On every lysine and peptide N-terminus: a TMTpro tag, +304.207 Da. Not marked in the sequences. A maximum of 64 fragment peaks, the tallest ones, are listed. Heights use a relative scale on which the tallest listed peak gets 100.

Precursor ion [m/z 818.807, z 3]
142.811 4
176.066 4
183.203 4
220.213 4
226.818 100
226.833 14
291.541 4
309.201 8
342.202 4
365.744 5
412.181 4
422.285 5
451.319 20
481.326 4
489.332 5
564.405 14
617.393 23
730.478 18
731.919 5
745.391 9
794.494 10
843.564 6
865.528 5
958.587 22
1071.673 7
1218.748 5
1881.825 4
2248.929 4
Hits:
* ALQILDLFNEQATELK (confidence 99%)
Elemental formula: C99[13C]14H186N22[15N]4O33
Theoretical neutral mass: 2453.4027 Da
Intensity explained: 43%
Order not shown by the fragments: A1-L2, N9-Q11, T13-E14
Explained peaks: 342.20 int ILD, 451.32 y1, 489.33 b2, 564.41 y2, 617.39 b3, 730.48 b4, 794.49 y4, 843.56 b5, 865.53 y5, 958.59 b6, 1071.67 b7, 1218.75 b8

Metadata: Cleavage enzyme: trypsin. Which instrument? Orbitrap Fusion Lumos.